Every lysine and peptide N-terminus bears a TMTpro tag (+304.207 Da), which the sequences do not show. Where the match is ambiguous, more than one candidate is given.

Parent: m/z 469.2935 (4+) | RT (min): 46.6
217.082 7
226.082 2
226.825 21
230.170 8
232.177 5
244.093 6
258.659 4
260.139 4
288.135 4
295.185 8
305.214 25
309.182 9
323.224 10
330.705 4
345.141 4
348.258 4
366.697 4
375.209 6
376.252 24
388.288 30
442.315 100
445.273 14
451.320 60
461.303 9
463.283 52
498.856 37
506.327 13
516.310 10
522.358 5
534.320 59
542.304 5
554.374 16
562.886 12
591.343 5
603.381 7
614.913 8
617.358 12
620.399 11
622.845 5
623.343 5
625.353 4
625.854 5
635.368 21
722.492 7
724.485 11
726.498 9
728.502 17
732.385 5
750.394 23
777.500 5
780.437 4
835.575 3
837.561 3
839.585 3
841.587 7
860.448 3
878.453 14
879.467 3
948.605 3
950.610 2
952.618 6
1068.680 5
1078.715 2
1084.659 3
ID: ASATDQLKK
How sure: firm
Other contenders: none in contention
Modifications: only the fixed ones; Explained intensity: 66%; Backbone bonds with an ion: 8 of 8
Identified fragments:
217.082 7 TD internal
226.082 2 none
226.825 21 none
230.170 8 none
232.177 5 none
244.093 6 DQ internal
258.659 4 none
260.139 4 none
288.135 4 none
295.185 8 none
305.214 25 intact tag
309.182 9 none
323.224 10 none
330.705 4 none
345.141 4 TDQ internal
348.258 4 a1
366.697 4 none
375.209 6 none
376.252 24 b1
388.288 30 none
442.315 100 y2 2+
445.273 14 b2-H2O
451.320 60 y1
461.303 9 none
463.283 52 b2
498.856 37 y3 2+
506.327 13 a3
516.310 10 b3-H2O
522.358 5 none
534.320 59 b3
542.304 5 none
554.374 16 y4-NH3 2+
562.886 12 y4 2+
591.343 5 none
603.381 7 none
614.913 8 none
617.358 12 b4-H2O
620.399 11 y5 2+
622.845 5 none
623.343 5 none
625.353 4 none
625.854 5 none
635.368 21 b4
722.492 7 none
724.485 11 none
726.498 9 none
728.502 17 none
732.385 5 b5-H2O
750.394 23 b5
777.500 5 none
780.437 4 none
835.575 3 none
837.561 3 none
839.585 3 none
841.587 7 none
860.448 3 b6-H2O
878.453 14 b6
879.467 3 none
948.605 3 none
950.610 2 none
952.618 6 none
1068.680 5 none
1078.715 2 none
1084.659 3 none

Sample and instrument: Proteins were subjected to digestion with trypsin. MS instrument: Orbitrap Fusion Lumos.